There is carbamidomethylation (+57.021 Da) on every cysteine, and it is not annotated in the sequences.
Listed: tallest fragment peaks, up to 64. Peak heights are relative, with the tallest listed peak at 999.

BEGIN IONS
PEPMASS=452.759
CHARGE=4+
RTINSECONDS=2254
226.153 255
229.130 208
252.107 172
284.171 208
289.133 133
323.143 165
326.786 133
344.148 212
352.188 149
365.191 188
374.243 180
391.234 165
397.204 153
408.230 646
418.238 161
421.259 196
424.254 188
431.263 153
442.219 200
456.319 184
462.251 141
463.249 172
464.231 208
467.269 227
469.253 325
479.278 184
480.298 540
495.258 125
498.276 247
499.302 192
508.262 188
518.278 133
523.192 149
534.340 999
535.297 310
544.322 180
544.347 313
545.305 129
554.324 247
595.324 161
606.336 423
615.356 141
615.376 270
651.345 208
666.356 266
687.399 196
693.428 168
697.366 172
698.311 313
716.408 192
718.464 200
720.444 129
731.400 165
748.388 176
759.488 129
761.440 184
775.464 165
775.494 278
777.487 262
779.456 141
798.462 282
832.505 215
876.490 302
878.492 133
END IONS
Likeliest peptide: GGHAIVALNVPLADPVHK
Certainty: almost certain, 99%
Modifications: none; Intensity explained: 28%; Bond coverage: 10 of 17; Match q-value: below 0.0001; Taxon: Caulobacter vibrioides; Neutral mass: 1807.007 Da
Peak labels: 252.107 (b3), 284.171 (y2), 323.143 (b4), 397.204 (PLAD internal), 408.230 (b9-H2O²⁺), 424.254 (LNVP internal), 479.278 (y9-H2O²⁺), 480.298 (y4), 535.297 (b6), 545.305 (y10²⁺), 595.324 (y5), 606.336 (b7), 666.356 (y6), 761.440 (y7-H2O), 876.490 (y8)

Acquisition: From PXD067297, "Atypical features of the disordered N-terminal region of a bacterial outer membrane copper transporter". Taxonomy: Caulobacter vibrioides NA1000. Experimental condition: strain: NA1000; medium: PYE. The protein sample was treated with trypsin for digestion. Run on timsTOF Pro.